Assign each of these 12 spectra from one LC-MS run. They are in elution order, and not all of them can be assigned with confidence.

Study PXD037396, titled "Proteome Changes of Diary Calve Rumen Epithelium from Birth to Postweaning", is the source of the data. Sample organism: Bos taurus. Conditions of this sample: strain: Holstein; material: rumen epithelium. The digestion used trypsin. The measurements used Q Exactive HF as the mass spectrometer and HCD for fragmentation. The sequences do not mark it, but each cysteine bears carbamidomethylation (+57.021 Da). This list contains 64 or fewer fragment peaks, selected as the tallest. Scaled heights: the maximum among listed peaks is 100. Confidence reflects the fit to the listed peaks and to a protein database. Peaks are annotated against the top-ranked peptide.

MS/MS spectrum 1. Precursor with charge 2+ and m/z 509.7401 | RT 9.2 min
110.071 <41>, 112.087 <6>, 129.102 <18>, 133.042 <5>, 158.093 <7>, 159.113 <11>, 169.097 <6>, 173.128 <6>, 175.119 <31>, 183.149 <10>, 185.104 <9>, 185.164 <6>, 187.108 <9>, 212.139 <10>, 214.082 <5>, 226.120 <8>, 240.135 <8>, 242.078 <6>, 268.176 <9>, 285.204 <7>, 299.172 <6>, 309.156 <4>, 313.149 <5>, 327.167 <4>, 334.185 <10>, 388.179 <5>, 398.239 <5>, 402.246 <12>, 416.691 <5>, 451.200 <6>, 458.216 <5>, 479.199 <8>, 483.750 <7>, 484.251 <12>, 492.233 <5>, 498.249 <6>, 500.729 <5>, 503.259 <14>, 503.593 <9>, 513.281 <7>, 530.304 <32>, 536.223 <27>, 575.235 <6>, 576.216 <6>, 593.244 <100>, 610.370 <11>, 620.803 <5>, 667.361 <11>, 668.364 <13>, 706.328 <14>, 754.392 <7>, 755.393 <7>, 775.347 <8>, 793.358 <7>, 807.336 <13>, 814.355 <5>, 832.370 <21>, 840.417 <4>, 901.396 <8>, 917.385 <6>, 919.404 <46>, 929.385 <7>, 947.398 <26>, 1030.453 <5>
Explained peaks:
112.087 → imm. R-NH3
133.042 → imm. C(cam)
158.093 → y1-NH3+
159.113 → a2+
169.097 → b2-H2O+
175.119 → y1+
187.108 → b2+
214.082 → SGS[Dehydrated] internal
226.120 → b3-H2O+
240.135 → GS[Dehydrated]L internal
313.149 → b4+
327.167 → SGS[Dehydrated]L internal
388.179 → y8++
416.691 → y9++
451.200 → y10-H2O++
479.199 → y4+
500.729 → precursor-H2O++
536.223 → y5+
575.235 → y6-H2O+
576.216 → y6-NH3+
593.244 → y6+
706.328 → y7+
775.347 → y8+
814.355 → y9-H2O+
832.370 → y9+
901.396 → y10-H2O+
919.404 → y10+
Match: VSGS[Dehydrated]LGGGSCR
Reliability: 0.90
Close rivals: none
Formula: C39H67N15O15S

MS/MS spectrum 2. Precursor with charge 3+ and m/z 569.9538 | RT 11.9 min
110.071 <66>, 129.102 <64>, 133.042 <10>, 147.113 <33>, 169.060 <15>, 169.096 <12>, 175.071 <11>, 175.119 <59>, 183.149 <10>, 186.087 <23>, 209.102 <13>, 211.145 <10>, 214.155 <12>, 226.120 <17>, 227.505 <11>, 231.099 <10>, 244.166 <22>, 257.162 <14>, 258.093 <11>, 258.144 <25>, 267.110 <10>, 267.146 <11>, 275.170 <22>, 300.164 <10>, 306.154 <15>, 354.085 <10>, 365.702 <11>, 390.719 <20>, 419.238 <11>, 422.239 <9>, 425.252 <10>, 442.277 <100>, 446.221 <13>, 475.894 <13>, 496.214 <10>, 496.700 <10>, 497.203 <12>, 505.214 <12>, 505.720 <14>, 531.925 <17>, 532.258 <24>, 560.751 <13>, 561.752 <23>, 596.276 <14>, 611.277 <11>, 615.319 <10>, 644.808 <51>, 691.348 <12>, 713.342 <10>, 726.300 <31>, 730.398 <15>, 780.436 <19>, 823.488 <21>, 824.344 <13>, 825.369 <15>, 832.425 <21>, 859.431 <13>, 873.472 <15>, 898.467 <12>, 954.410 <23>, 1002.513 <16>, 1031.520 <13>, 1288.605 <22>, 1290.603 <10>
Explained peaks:
110.071 → imm. H
133.042 → imm. C(cam)
175.119 → y1+
183.149 → a2+
211.145 → b2+
257.162 → y2-NH3+
306.154 → PAH internal
365.702 → y6++
419.238 → b4+
425.252 → y4-NH3+
442.277 → y4+
475.894 → y12+++
531.925 → y14+++
532.258 → y14+++ isotope
596.276 → y10++
644.808 → y11++
713.342 → y12++
730.398 → y6+
859.431 → y7+
1031.520 → y9+
1288.605 → y11+
Match: LPAHPCATECKPAVR at M+1
Reliability: 0.99
Close rivals: none
Formula: C72H119N23O21S2; Organism: Bos taurus

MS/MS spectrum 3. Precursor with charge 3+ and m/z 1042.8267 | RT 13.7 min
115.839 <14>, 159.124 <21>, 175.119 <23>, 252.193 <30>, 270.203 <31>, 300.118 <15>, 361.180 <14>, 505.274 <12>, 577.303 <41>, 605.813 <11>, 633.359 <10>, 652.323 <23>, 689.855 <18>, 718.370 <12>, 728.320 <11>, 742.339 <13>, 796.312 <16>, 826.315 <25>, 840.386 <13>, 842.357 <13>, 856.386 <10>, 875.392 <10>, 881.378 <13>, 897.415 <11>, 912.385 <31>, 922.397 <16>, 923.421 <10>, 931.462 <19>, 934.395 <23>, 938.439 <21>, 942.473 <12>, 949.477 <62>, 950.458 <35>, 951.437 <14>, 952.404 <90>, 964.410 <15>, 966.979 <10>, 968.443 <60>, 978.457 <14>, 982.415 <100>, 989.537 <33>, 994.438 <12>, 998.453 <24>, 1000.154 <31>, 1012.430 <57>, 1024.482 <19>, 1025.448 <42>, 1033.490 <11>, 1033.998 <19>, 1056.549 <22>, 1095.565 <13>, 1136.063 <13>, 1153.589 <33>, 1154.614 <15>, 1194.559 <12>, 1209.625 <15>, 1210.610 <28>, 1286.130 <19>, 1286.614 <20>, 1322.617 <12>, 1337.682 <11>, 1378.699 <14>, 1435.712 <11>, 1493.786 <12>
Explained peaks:
175.119 → y1+
300.118 → P[Oxidation]GE internal
361.180 → y3+
577.303 → y11++
605.813 → y12++
689.855 → y14++
718.370 → y15++
742.339 → b8+
856.386 → b10+
923.421 → b23++
931.462 → y21++
966.979 → y22++
978.457 → b25-H2O++
1000.154 → y34+++
1056.549 → y10+
1136.063 → y26++
1153.589 → y11+
1194.559 → b14+
1210.610 → y12+
1286.130 → y30++
1322.617 → b16+
1378.699 → y14+
1435.712 → y15+
Match: GAP[Oxidation]GEKGEGGPP[Oxidation]GAAGPAGGSGPAGPP[Oxidation]GP[Oxidation]QGVKGER
Reliability: 0.35
Close rivals: something unlisted (0.65)

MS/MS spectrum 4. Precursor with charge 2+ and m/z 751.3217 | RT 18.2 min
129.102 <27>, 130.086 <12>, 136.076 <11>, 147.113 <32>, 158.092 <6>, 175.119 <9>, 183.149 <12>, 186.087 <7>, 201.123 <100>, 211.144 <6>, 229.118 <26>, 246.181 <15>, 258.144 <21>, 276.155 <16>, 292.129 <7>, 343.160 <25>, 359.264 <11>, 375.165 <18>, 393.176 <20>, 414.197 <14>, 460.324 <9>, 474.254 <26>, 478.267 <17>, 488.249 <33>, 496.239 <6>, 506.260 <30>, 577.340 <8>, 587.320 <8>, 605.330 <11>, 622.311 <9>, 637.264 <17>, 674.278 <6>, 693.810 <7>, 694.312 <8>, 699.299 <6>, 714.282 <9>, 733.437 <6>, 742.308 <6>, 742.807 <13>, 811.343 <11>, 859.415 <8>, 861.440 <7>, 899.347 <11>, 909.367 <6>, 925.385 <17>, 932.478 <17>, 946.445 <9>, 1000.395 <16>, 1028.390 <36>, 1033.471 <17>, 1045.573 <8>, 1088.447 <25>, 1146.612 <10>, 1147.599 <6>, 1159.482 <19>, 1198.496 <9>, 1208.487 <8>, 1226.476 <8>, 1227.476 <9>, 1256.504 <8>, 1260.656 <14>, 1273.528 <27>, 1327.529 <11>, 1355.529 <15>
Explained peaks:
129.102 → y1-H2O+
130.086 → y1-NH3+
136.076 → imm. Y
147.113 → y1+
158.092 → NA-CO internal
186.087 → NA internal
201.123 → a2+
229.118 → b2+
258.144 → y2-H2O+
276.155 → y2+
343.160 → b3+
414.197 → b4+
474.254 → y4+
637.264 → y11++
674.278 → b6-NH3+
693.810 → y12++
694.312 → y12++ isotope
742.807 → precursor-NH3++
811.343 → y7+
925.385 → y8+
1000.395 → a9+
1028.390 → b9+
1088.447 → y9+
1159.482 → y10+
1208.487 → b11-H2O+
1256.504 → y11-NH3+
1273.528 → y11+
1327.529 → a12+
1355.529 → b12+
Match: DINAYNGEEPTEK with a sodium ion in place of a proton (+21.982 Da); the site is not settled
Reliability: 0.90
Close rivals: none
Organism: Bos taurus

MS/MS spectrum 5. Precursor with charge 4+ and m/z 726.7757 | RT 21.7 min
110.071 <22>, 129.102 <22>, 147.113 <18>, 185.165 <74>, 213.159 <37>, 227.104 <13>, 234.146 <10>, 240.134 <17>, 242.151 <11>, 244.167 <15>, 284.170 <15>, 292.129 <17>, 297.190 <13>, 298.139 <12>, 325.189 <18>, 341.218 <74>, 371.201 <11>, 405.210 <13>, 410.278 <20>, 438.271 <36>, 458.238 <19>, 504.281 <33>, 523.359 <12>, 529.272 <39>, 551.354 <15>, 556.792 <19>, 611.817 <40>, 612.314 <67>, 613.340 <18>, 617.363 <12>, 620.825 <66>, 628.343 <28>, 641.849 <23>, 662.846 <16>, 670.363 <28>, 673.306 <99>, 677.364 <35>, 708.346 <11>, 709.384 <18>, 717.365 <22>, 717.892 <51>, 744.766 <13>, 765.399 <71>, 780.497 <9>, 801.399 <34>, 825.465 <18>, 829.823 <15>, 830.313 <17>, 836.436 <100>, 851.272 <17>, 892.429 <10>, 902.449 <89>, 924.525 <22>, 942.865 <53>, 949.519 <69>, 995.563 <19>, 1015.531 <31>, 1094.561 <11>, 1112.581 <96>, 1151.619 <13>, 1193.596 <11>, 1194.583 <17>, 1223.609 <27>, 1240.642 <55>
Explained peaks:
110.071 → imm. H
129.102 → y1-H2O+
147.113 → y1+
244.167 → y2+
744.766 → y11++
829.823 → y13++
851.272 → b7+
942.865 → y15++
Match: SGEWACCPAPEAVCCSDHQHCCPK at M+1
Reliability: 0.90
Close rivals: none
Formula: C115H171N37O40S6; Organism: Bos taurus

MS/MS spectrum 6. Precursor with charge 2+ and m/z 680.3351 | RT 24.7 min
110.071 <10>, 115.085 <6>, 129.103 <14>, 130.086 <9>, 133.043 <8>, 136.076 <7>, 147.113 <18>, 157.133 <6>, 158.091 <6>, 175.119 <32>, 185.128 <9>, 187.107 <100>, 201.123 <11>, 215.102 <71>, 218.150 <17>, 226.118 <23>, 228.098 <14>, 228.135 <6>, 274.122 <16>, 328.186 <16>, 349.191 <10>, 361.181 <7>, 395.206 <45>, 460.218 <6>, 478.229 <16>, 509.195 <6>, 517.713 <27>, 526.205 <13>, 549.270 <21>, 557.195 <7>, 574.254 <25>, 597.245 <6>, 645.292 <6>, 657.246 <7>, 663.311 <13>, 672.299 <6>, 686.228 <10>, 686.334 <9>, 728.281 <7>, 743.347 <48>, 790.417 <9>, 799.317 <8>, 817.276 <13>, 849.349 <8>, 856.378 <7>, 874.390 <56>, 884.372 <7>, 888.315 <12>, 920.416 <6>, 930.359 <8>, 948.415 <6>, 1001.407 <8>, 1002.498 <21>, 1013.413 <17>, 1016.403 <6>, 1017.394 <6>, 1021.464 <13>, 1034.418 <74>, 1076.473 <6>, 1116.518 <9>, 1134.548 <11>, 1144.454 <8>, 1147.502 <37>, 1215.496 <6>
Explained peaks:
110.071 → imm. H
136.076 → imm. Y
158.091 → y1-NH3+
175.119 → y1+
226.118 → b2+
920.416 → y8+
1021.464 → y9+
1134.548 → y10+
Match: PQLTSASEYAHR
Reliability: 0.60
Close rivals: something unlisted (0.40)

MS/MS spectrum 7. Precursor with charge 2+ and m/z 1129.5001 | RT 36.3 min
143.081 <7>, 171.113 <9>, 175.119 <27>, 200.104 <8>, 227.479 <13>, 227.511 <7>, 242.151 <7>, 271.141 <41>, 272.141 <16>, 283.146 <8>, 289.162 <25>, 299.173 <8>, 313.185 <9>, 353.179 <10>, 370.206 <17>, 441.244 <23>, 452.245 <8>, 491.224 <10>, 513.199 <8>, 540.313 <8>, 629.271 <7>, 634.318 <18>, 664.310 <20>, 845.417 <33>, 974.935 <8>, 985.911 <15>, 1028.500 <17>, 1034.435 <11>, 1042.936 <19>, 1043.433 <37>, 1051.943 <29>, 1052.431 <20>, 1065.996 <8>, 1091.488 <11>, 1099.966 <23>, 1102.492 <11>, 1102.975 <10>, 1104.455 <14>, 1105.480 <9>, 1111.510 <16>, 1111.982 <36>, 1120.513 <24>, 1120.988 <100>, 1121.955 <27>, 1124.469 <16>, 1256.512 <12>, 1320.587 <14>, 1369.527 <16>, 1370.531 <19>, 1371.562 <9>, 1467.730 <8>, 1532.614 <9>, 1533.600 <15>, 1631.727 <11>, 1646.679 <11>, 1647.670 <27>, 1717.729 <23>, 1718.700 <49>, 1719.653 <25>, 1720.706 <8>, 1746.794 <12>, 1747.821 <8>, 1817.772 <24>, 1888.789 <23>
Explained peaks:
143.081 → b2+
175.119 → y1+
242.151 → AVA internal
271.141 → b3+
299.173 → AQV internal
353.179 → b4-NH3+
370.206 → b4+
441.244 → b5+
540.313 → b6+
664.310 → y4+
985.911 → y17-NH3++
1120.988 → precursor-NH3++
1124.469 → y9+
1370.531 → y11+
1533.600 → y12+
1647.670 → y13+
1718.700 → y14+
1817.772 → y15+
1888.789 → y16+
Match: AAQVAVANYN[Deamidated]MGSNSDYYYR
Reliability: 0.65
Close rivals: AAQVAVANYNMGSN[Deamidated]SDYYYR (0.05); something unlisted (0.30)
These differ only in where the modification sits.

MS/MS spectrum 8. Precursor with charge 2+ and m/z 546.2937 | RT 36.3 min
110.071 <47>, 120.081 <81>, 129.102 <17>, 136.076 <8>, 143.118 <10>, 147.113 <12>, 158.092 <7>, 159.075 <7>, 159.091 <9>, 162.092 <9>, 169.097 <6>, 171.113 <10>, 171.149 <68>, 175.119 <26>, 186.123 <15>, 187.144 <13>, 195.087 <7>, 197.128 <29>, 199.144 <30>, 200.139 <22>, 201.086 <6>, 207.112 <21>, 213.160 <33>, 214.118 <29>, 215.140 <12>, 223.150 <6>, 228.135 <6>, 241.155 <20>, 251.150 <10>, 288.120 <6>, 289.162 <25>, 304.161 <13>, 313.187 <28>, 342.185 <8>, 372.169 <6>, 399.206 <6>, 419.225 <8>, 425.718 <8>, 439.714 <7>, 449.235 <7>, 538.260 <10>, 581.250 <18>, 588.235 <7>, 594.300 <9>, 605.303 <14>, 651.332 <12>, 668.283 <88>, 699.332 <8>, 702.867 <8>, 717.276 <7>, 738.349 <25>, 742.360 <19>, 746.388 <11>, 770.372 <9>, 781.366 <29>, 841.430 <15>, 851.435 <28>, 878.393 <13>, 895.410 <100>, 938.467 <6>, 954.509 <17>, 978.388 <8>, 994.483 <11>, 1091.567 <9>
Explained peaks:
110.071 → imm. H
129.102 → y1-H2O+
147.113 → y1+
159.091 → imm. W
200.139 → y2-H2O+
251.150 → b2+
419.225 → y4+
605.303 → y5+
742.360 → y6+
770.372 → b6-NH3+
841.430 → y7+
954.509 → y8+
1091.567 → precursor+
Match: HLVHWNSAK
Reliability: 0.90
Close rivals: none
Formula: C50H74N16O12; Cleavage: one end was not made by the enzyme

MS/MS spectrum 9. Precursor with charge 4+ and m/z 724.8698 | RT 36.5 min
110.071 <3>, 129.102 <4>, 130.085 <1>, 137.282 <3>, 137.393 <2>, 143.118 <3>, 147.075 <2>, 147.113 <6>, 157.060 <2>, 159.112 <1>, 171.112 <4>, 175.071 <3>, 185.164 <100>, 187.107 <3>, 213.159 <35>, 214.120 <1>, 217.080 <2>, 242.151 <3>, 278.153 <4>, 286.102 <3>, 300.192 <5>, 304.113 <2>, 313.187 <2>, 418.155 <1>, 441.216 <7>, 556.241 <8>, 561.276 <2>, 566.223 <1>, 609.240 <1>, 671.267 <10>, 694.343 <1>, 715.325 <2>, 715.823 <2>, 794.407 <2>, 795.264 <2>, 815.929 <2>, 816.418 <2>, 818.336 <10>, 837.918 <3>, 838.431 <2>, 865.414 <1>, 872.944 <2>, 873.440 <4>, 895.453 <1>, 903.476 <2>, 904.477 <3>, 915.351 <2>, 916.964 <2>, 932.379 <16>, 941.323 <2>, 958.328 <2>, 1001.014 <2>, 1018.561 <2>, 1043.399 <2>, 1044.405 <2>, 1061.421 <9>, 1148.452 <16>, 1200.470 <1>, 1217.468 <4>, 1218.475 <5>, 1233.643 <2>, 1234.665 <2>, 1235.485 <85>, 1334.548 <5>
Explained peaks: no ion series assigned
Match: none found

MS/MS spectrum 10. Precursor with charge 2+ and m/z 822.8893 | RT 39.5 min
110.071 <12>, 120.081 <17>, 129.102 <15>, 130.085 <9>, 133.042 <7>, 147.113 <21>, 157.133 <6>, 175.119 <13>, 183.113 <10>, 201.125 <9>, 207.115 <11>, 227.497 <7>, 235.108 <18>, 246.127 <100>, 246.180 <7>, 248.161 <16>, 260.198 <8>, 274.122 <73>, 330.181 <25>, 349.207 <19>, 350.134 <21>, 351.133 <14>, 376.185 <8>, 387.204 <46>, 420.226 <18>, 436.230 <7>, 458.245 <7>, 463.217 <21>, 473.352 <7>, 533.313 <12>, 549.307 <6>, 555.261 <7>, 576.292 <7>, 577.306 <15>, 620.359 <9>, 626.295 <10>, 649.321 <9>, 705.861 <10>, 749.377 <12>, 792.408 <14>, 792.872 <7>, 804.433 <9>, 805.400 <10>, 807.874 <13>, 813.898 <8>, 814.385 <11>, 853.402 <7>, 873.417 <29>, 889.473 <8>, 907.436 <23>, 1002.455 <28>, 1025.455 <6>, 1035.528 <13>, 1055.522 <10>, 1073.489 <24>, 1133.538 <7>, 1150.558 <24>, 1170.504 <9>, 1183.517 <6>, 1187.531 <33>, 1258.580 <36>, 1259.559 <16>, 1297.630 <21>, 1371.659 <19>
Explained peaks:
129.102 → y1-H2O+
130.085 → y1-NH3+
133.042 → a1+
147.113 → y1+
246.127 → a2+
260.198 → y2+
274.122 → b2+
387.204 → b3+
420.226 → y3+
458.245 → b4+
533.313 → y4+
555.261 → b5-NH3+
626.295 → b6-NH3+
813.898 → precursor-H2O++
814.385 → precursor-NH3++
873.417 → y8+
1002.455 → y9+
1073.489 → y10+
1170.504 → y11-NH3+
1187.531 → y11+
1258.580 → y12+
1371.659 → y13+
Match: CLLANAEGD[Dehydrated]GELCIK
Reliability: 0.55
Close rivals: CLLANAEGDGE[Dehydrated]LCIK (0.35); something unlisted (0.10)
These differ only in where the modification sits.

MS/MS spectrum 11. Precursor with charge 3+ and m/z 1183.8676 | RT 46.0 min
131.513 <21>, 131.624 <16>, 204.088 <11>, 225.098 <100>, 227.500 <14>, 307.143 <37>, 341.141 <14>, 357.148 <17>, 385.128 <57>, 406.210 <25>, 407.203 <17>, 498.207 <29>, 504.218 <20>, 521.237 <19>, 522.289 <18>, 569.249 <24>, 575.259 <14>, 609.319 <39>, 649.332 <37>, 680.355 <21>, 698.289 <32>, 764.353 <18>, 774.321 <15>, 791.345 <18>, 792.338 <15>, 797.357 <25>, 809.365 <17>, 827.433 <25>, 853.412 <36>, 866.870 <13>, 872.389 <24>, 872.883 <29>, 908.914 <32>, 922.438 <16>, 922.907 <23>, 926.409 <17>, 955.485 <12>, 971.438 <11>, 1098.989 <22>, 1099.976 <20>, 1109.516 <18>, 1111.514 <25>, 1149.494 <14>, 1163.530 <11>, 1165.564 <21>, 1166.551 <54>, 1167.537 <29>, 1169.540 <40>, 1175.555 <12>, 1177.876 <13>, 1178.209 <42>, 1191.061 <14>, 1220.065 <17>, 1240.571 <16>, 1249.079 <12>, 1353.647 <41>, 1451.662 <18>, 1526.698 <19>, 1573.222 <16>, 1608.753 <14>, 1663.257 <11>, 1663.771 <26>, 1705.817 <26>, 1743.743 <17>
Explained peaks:
225.098 → b2+
307.143 → y2+
385.128 → b3+
406.210 → y3+
498.207 → b4+
504.218 → y4-NH3+
521.237 → y4+
569.249 → b5+
649.332 → y5+
698.289 → b6+
764.353 → y6+
797.357 → b7+
809.365 → b14++
853.412 → y15++
922.907 → b16++
926.409 → b8+
971.438 → b17++
1098.989 → y19++
1111.514 → y9+
1169.540 → b10+
1177.876 → precursor-H2O+++
1178.209 → precursor-NH3+++
1191.061 → y21++
1220.065 → b22++
1240.571 → b11+
1353.647 → b12+
1526.698 → y27++
1608.753 → y14+
1663.257 → y29++
1663.771 → y29++ isotope
1705.817 → y15+
Match: SHCIAEVEKDAIPENLPPLTADFAEDKDVCK with a potassium ion in place of a proton (+37.956 Da); the site is not settled
Reliability: 0.90
Close rivals: none
Organism: Bos taurus

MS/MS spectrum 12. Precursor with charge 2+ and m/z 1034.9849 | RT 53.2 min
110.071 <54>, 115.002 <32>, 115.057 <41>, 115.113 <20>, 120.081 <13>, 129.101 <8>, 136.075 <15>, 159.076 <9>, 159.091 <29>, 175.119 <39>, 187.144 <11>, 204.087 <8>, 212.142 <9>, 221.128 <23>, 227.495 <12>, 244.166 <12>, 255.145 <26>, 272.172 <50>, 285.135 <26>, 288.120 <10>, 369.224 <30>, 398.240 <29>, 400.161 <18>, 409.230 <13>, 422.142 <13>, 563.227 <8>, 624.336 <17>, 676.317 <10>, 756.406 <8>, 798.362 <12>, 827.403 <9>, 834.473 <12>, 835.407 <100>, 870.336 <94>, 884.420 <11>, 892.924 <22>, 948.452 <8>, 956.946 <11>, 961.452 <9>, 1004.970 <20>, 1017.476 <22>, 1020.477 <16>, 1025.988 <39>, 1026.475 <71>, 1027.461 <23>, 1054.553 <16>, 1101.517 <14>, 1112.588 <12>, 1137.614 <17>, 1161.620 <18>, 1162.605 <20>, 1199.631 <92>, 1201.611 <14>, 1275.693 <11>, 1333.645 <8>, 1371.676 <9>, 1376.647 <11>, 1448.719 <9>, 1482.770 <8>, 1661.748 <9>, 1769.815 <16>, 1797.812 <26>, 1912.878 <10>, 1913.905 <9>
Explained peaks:
110.071 → imm. H
120.081 → imm. F
136.075 → imm. Y
159.091 → imm. W
175.119 → y1+
255.145 → y2-NH3+
272.172 → y2+
285.135 → b2+
400.161 → b3+
409.230 → y3+
563.227 → b4+
676.317 → b5+
756.406 → y6+
835.407 → y14++
870.336 → b7+
884.420 → y15-NH3++
892.924 → y15++
961.452 → y16++
1025.988 → precursor-H2O++
1026.475 → precursor-NH3++
1112.588 → y9+
1199.631 → y10+
1376.647 → y12-NH3+
1797.812 → b15+
Match: FHDYLGDSWGILFSHPR with a sodium ion in place of a proton (+21.982 Da) (unlocalised)
Reliability: 0.90
Close rivals: none
Organism: Bos taurus